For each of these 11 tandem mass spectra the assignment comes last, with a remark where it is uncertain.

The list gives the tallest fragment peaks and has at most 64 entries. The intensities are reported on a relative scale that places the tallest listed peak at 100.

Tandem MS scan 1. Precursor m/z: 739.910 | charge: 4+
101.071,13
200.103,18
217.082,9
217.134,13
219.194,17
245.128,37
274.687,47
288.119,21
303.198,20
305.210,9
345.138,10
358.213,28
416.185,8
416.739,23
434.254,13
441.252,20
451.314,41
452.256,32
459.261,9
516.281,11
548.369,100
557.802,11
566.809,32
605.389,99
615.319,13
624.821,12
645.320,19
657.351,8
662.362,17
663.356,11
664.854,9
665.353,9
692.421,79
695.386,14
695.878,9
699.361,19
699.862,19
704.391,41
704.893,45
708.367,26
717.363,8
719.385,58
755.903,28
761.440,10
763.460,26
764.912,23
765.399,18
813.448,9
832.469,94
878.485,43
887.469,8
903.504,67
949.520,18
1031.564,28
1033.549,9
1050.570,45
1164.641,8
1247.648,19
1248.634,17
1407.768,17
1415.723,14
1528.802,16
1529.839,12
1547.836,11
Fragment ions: 451.314 (y1+), 548.369 (y2+), 274.687 (y2++), 605.389 (y3+), 303.198 (y3++), 692.421 (y4+), 763.460 (y5+), 878.485 (y6+), 949.520 (y7+), 1050.570 (y8+), 1407.768 (y11+), 704.391 (y11++), 434.254 (b1+), 662.362 (b3+), 719.385 (b4+), 832.469 (b5+), 903.504 (b6+), 1031.564 (b7+), 1247.648 (b9+), 1033.549 (y8-NH3+), 695.386 (y11-H2O++), 695.878 (y11-NH3++), 1415.723 (b11-H2O+), 1528.802 (b12-H2O+), 200.103 (int AQ), 217.082 (int TD), 217.134 (int PF-CO), 245.128 (int PF), 288.119 (int TAD), 345.138 (int QTD), 358.213 (int LPF), 459.261 (int PFIT), 645.320 (int PFITAD), 101.071 (imm Q), 305.210 (tag ion), 704.893 (y11++ iso1)
Putative IDs:
1) (+304.21)-ELDGLAQTDVSLPFITADASGPK(+304.21) picked at isotope +3 0.99
Modified residues: an iTRAQ 8-plex tag on the N-terminus and an iTRAQ 8-plex tag on K23 | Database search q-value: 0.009

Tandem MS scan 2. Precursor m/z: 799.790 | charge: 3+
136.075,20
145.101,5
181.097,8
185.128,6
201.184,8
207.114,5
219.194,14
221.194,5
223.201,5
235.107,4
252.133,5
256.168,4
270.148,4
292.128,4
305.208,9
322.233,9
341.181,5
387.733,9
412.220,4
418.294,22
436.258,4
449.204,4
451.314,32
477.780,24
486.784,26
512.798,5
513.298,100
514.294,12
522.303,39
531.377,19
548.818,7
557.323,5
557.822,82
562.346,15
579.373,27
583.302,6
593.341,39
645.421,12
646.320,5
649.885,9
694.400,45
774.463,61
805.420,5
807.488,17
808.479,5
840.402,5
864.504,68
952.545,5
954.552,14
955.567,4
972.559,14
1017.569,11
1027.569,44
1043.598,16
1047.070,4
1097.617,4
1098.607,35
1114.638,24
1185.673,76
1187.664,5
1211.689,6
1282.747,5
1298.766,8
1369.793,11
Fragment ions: 451.314 (y1+), 579.373 (y2+), 694.400 (y3+), 807.488 (y4+), 864.504 (y5+), 1027.569 (y6+), 514.294 (y6++), 1098.607 (y7+), 1211.689 (y8+), 418.294 (b1+), 531.377 (b2+), 645.421 (b3+), 774.463 (b4+), 972.559 (b6+), 1043.598 (b7+), 1114.638 (b8+), 1185.673 (b9+), 1298.766 (b10+), 1369.793 (b11+), 562.346 (y2-NH3+), 954.552 (b6-H2O+), 1097.617 (b8-NH3+), 185.128 (int AI), 207.114 (int AY-CO), 235.107 (int AY), 292.128 (int AYG), 341.181 (int PTAA), 412.220 (int PTAAA), 449.204 (int YGLD), 136.075 (imm Y)
Putative IDs:
1) (+304.21)-IINEPTAAAIAYGLDQK(+304.21) picked at isotope +1 0.99
Modified residues: an iTRAQ 8-plex tag on the N-terminus and an iTRAQ 8-plex tag on K17 | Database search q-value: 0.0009

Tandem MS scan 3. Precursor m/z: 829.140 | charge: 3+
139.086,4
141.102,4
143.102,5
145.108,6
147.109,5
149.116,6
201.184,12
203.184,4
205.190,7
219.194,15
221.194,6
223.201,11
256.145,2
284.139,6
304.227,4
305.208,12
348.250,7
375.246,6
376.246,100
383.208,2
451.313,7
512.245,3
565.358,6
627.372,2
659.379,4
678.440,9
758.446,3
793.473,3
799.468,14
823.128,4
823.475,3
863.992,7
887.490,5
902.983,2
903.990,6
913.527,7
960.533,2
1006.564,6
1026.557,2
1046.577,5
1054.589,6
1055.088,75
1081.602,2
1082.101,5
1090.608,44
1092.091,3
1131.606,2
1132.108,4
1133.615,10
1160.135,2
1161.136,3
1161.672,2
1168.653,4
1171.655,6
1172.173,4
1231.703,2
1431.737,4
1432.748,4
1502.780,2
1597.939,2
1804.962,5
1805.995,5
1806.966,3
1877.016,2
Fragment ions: 451.313 (y1+), 565.358 (y2+), 678.440 (y3+), 793.473 (y4+), 1231.703 (y9+), 1597.939 (y12+), 799.468 (y12++), 863.992 (y13++), 913.527 (y14++), 1006.564 (y15++), 1055.088 (y16++), 376.246 (b1+), 659.379 (b3+), 758.446 (b4+), 887.490 (b5+), 627.372 (b8++), 1806.966 (b14+), 903.990 (b14++), 960.533 (b15++), 1046.577 (y16-NH3++), 348.250 (a1+), 823.128 (prec-NH3+++), 256.145 (int PW-CO), 284.139 (int PW), 383.208 (int PWV), 512.245 (int PWVE)
Putative IDs:
1) (+304.21)-APWVEPLRGPNGLDINK(+304.21) picked at isotope +1 0.99
Modified residues: an iTRAQ 8-plex tag on the N-terminus and an iTRAQ 8-plex tag on K17 | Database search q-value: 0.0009

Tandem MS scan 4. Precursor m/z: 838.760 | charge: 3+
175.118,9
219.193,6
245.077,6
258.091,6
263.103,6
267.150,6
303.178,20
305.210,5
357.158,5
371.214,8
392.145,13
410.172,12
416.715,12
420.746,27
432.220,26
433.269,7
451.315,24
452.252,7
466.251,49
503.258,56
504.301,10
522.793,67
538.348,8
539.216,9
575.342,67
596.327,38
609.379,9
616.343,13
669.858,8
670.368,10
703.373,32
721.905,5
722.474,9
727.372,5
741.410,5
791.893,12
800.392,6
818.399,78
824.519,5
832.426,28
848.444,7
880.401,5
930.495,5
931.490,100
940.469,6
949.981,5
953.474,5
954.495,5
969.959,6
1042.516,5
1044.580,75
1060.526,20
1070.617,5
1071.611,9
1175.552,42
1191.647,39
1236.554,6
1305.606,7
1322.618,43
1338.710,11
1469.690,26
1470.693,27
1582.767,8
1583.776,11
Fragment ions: 175.118 (y1+), 303.178 (y2+), 432.220 (y3+), 503.258 (y4+), 616.343 (y5+), 703.373 (y6+), 818.399 (y7+), 466.251 (y8++), 1060.526 (y9+), 1175.552 (y10+), 1322.618 (y11+), 1469.690 (y12+), 791.893 (y13++), 969.959 (y16++), 433.269 (b1+), 504.301 (b2+), 575.342 (b3+), 832.426 (b5+), 931.490 (b6+), 1044.580 (b7+), 1191.647 (b8+), 1338.710 (b9+), 1582.767 (b11+), 800.392 (y7-H2O+), 1042.516 (y9-H2O+), 1305.606 (y11-NH3+), 245.077 (int DE), 258.091 (int PC(+57.02)), 263.103 (int FD), 357.158 (int PC(+57.02)V), 392.145 (int FDE), 410.172 (int FFD), 539.216 (int FFDE), 305.210 (tag ion), 1470.693 (y12+ iso1), 1583.776 (b11+ iso1)
Putative IDs:
1) (+304.21)-QAAPC(+57.02)VLFFDELDSIAQ(+0.98)QR picked at isotope +1 0.85
2) (+304.21)-QAAPC(+57.02)VLFFDELDSIAQQ(+0.98)R picked at isotope +1 0.05
Modified residues: an iTRAQ 8-plex tag on the N-terminus, carbamidomethylation on C5 and deamidation on Q17

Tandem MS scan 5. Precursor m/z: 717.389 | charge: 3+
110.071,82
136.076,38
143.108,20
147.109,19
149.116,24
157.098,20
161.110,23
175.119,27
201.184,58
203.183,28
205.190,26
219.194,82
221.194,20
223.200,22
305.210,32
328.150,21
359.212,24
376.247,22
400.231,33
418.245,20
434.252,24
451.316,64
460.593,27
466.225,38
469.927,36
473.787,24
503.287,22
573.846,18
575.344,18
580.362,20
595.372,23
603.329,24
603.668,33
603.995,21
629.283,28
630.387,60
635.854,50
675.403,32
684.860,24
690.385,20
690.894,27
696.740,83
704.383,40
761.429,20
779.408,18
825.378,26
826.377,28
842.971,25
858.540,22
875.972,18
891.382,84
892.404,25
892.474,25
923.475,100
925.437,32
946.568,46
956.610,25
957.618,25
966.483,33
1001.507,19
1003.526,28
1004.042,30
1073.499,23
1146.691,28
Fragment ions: 175.119 (y1+), 400.231 (y4+), 946.568 (y7+), 473.787 (y7++), 1146.691 (y9+), 573.846 (y9++), 630.387 (y10++), 761.429 (y12++), 842.971 (y13++), 136.076 (imm Y), 305.210 (tag ion)
Putative IDs:
1) (+304.21)-C(+57.02)YFDISIGGK(+304.21)PAGR picked at isotope +1 0.98
Modified residues: an iTRAQ 8-plex tag on the N-terminus, carbamidomethylation on C1 and an iTRAQ 8-plex tag on K10 | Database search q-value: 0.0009

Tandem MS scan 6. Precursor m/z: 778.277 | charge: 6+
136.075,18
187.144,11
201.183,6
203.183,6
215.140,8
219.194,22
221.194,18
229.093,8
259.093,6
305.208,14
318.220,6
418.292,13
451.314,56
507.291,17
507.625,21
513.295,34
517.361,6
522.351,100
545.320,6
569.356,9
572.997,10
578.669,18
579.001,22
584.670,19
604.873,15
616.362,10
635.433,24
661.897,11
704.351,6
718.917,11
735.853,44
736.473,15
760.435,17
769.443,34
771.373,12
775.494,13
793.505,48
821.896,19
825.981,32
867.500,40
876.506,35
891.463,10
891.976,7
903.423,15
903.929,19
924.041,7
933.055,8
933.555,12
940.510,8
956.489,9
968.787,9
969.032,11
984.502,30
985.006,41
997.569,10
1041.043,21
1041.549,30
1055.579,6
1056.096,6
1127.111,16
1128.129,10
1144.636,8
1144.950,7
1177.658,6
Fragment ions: 451.314 (y1+), 522.351 (y2+), 635.433 (y3+), 318.220 (y3++), 736.473 (y4+), 793.505 (y5+), 418.292 (b1+), 569.356 (b5++), 604.873 (b6++), 661.897 (b7++), 718.917 (b8++), 769.443 (b9++), 825.981 (b10++), 876.506 (b11++), 933.055 (b12++), 997.569 (b13++), 1127.111 (b16++), 775.494 (y5-H2O+), 760.435 (b9-H2O++), 867.500 (b11-H2O++), 924.041 (b12-H2O++), 187.144 (int TL-CO), 215.140 (int TL), 229.093 (int NN), 933.555 (b12++ iso1)
Putative IDs:
1) (+304.21)-LTADK(+304.21)ANNTLTIEDSGIGM(+15.99)TK(+304.21)VDLVNNLGTIAK(+304.21) picked at isotope +1 0.70
2) (+304.21)-LTADK(+304.21)ANNTLTIEDSGIGM(+15.99)TK(+304.21)VDLVN(+0.98)NLGTIAK(+304.21) 0.15
3) (+304.21)-LTADK(+304.21)ANNTLTIEDSGIGM(+15.99)TK(+304.21)VDLVNN(+0.98)LGTIAK(+304.21) 0.10
The extra dalton could be deamidation or an isotope peak.

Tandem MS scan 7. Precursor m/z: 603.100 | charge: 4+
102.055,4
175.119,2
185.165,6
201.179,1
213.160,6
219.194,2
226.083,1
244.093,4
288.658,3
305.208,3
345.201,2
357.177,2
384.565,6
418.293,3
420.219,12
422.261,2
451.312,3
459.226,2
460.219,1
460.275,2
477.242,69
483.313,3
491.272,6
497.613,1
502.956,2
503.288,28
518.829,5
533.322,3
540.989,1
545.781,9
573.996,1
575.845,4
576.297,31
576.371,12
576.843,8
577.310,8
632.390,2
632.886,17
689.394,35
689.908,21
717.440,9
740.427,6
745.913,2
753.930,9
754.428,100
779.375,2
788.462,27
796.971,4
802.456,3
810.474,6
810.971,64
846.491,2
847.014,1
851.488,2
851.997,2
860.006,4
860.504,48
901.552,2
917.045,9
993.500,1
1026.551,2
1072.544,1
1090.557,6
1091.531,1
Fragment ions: 175.119 (y1+), 420.219 (y4+), 477.242 (y5+), 288.658 (y6++), 689.394 (y7+), 345.201 (y7++), 788.462 (y8+), 901.552 (y9+), 418.293 (b1+), 533.322 (b2+), 483.313 (b3++), 518.829 (b4++), 632.886 (b6++), 689.908 (b7++), 754.428 (b8++), 810.971 (b9++), 860.504 (b10++), 917.045 (b11++), 459.226 (y5-H2O+), 460.219 (y5-NH3+), 745.913 (b8-NH3++), 802.456 (b9-NH3++), 851.488 (b10-H2O++), 851.997 (b10-NH3++), 185.165 (int IV-CO), 213.160 (int IV), 226.083 (int NE-H2O), 244.093 (int NE), 357.177 (int INE), 102.055 (imm E)
Putative IDs:
1) (+304.21)-LDK(+304.21)ADINEIVLVGGSTR picked at isotope +1 0.99
Modified residues: an iTRAQ 8-plex tag on the N-terminus and an iTRAQ 8-plex tag on K3 | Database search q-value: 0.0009

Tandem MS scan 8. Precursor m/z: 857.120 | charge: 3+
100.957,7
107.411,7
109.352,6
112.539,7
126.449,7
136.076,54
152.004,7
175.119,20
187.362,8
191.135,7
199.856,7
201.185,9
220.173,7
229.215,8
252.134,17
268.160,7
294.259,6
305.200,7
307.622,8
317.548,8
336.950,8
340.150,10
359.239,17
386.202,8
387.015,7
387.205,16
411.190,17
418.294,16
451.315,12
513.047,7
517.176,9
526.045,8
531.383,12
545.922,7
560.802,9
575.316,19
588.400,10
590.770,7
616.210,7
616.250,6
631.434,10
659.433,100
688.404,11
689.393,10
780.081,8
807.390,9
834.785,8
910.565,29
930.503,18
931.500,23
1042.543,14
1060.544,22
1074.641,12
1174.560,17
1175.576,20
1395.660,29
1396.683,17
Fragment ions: 175.119 (y1+), 359.239 (y3+), 575.316 (y5+), 688.404 (y6+), 930.503 (y9+), 1174.560 (y11+), 418.294 (b1+), 531.383 (b2+), 588.400 (b3+), 659.433 (b4+), 910.565 (b7+), 252.134 (int PPG), 136.076 (imm Y), 931.500 (y9+ iso1)
Putative IDs:
1) (+304.21)-LLGAPPGYVGYDEGGQLTDAIR picked at isotope +3 0.99
Modified residues: an iTRAQ 8-plex tag on the N-terminus | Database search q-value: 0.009

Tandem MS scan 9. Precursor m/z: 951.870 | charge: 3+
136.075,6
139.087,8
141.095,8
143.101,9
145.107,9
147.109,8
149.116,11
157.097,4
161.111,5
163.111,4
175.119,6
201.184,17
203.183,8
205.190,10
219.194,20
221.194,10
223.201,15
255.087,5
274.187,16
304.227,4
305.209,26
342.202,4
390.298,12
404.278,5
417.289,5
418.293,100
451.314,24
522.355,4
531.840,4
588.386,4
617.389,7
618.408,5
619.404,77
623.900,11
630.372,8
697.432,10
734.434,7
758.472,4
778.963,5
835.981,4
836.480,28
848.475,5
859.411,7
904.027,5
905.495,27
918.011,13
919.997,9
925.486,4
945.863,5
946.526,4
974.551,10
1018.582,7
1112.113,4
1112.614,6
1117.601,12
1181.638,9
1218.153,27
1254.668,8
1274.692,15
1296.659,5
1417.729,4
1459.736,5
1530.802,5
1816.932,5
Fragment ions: 451.314 (y1+), 522.355 (y2+), 619.404 (y3+), 734.434 (y4+), 848.475 (y5+), 905.495 (y6+), 1018.582 (y7+), 1181.638 (y8+), 1296.659 (y9+), 1459.736 (y10+), 1112.113 (y14++), 1218.153 (y16++), 418.293 (b1+), 630.372 (b3+), 531.840 (b4++), 588.386 (b5++), 623.900 (b6++), 697.432 (b7++), 778.963 (b8++), 836.480 (b9++), 918.011 (b10++), 974.551 (b11++), 1117.601 (b14++), 390.298 (a1+), 945.863 (prec-NH3+++), 758.472 (int PDK(+304.21)L), 136.075 (imm Y), 305.209 (tag ion), 1112.614 (y14++ iso1)
Putative IDs:
1) (+304.21)-IPDK(+304.21)LAFYDYIGNN(+0.98)PAK(+304.21) picked at isotope +1 0.90
Modified residues: an iTRAQ 8-plex tag on the N-terminus, an iTRAQ 8-plex tag on K4, deamidation on N14 and an iTRAQ 8-plex tag on K17

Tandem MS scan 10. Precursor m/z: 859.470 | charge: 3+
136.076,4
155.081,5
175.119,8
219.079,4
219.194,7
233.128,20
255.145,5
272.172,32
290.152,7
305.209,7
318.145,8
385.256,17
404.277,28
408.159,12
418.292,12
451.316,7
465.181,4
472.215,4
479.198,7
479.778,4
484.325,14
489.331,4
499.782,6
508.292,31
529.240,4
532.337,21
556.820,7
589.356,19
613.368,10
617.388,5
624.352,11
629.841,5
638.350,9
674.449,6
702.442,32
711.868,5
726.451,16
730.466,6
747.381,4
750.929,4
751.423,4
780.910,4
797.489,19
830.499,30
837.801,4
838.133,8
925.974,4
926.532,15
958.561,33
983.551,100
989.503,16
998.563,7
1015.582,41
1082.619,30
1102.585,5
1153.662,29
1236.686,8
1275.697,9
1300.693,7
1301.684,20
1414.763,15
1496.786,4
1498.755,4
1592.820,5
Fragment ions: 175.119 (y1+), 272.172 (y2+), 385.256 (y3+), 484.325 (y4+), 613.368 (y5+), 726.451 (y6+), 797.489 (y7+), 926.532 (y8+), 983.551 (y9+), 1082.619 (y10+), 1153.662 (y11+), 1300.693 (y12+), 780.910 (y14++), 404.277 (b1+), 532.337 (b2+), 589.356 (b3+), 702.442 (b4+), 830.499 (b5+), 958.561 (b6+), 1015.582 (b7+), 1275.697 (b9+), 255.145 (y2-NH3+), 1236.686 (y12-CH4SO+), 998.563 (b7-NH3+), 674.449 (a4+), 837.801 (prec-CH4SO+++), 155.081 (int GP), 219.079 (int M(+15.99)A), 318.145 (int GPY), 408.159 (int PYM(+15.99)), 465.181 (int GPYM(+15.99)), 479.198 (int PYM(+15.99)A), 136.076 (imm Y), 838.133 (prec-CH4SO+++ iso1)
Putative IDs:
1) (+304.21)-VQGIQQGPYM(+15.99)AVGEALEVIPR picked at isotope +1 0.99
Modified residues: an iTRAQ 8-plex tag on the N-terminus and oxidation on M10 | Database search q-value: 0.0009

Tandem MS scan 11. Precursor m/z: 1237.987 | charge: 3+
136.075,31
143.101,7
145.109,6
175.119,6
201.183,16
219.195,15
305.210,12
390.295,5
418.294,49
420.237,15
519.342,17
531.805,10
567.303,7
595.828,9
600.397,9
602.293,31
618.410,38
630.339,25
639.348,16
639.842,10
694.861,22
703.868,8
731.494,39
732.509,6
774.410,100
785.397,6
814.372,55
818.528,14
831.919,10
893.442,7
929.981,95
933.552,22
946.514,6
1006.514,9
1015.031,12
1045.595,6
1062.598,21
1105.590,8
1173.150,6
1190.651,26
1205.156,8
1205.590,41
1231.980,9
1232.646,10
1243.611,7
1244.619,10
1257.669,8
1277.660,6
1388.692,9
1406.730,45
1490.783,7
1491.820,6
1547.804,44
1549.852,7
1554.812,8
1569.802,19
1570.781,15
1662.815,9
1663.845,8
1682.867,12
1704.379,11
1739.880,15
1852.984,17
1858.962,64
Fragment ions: 602.293 (y4+), 814.372 (y6+), 1490.783 (y9+), 1547.804 (y10+), 774.410 (y10++), 1662.815 (y11+), 831.919 (y11++), 1858.962 (y13+), 929.981 (y13++), 1015.031 (y15++), 418.294 (b1+), 519.342 (b2+), 618.410 (b3+), 731.494 (b4+), 818.528 (b5+), 933.552 (b6+), 1062.598 (b7+), 1190.651 (b8+), 1406.730 (b10+), 1569.802 (b11+), 1682.867 (b12+), 1739.880 (b13+), 1852.984 (b14+), 1006.514 (y15-NH3++), 600.397 (b3-H2O+), 390.295 (a1+), 1231.980 (prec-NH3+++), 136.075 (imm Y), 305.210 (tag ion)
Putative IDs:
1) (+304.21)-LTVLSDEQSEYIGIPVN(+0.98)GPFK(+304.21)PDTYRY picked at isotope +1 0.90
Modified residues: an iTRAQ 8-plex tag on the N-terminus, deamidation on N17 and an iTRAQ 8-plex tag on K21

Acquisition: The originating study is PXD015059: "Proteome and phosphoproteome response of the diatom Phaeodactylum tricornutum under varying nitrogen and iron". Sample organism: Phaeodactylum tricornutum. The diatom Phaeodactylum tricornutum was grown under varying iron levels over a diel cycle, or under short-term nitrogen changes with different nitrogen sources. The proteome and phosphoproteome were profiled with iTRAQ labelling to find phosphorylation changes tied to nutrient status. Cleavage enzyme: trypsin. Run on LTQ Orbitrap Velos.